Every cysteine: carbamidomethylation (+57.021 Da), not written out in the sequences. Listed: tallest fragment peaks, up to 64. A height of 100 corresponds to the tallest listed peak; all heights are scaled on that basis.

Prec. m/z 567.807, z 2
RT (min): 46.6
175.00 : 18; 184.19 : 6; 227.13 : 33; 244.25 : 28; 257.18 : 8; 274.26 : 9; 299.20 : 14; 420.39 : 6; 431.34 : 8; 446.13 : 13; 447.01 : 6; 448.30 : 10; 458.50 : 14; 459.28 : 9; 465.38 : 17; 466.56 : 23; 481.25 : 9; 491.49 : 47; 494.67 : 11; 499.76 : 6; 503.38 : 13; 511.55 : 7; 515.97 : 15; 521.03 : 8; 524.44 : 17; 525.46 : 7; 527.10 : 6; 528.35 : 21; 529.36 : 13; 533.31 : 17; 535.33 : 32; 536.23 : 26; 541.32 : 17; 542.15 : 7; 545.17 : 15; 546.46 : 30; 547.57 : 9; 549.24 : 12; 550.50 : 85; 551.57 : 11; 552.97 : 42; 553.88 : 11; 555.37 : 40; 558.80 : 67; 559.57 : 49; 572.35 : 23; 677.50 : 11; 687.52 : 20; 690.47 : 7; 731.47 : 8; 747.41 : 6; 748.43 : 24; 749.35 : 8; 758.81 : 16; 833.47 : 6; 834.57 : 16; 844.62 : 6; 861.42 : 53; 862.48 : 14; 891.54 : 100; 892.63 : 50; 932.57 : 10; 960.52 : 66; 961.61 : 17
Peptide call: SRGFDNALVR
Estimated confidence: 99%
Other possibilities: none
Modified residues: none | Theoretical neutral mass: 1133.5942 Da | Explained intensity: 49% | Bond coverage: 9 of 9 | Measured neutral mass: 1133.599 Da
Labelled peaks:
y8	891.54
parent-H2O++	558.80
b9	960.52
b8	861.42
y8 13C	892.63
b2-NH3	227.13
b2	244.25
b7	748.43
y5	572.35
y6	687.52
y1	175.00
y9++	524.44
b9 13C	961.61
y7	834.57
b5-H2O	545.17
b8 13C	862.48
y4	458.50
b6	677.50
b4	448.30
y2	274.26
y2-NH3	257.18
b7-NH3	731.47
b4-NH3	431.34
b7 13C	749.35
b8-NH3	844.62
a4	420.39
a8	833.47

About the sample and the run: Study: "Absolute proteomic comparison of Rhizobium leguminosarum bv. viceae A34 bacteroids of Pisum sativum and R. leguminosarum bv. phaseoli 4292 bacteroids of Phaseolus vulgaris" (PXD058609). Sample conditions: material: root nodule bacteroids. The protein sample was treated with trypsin for digestion. Measured on LTQ Orbitrap (CID). Fragment m/z values are accurate only to about 0.5.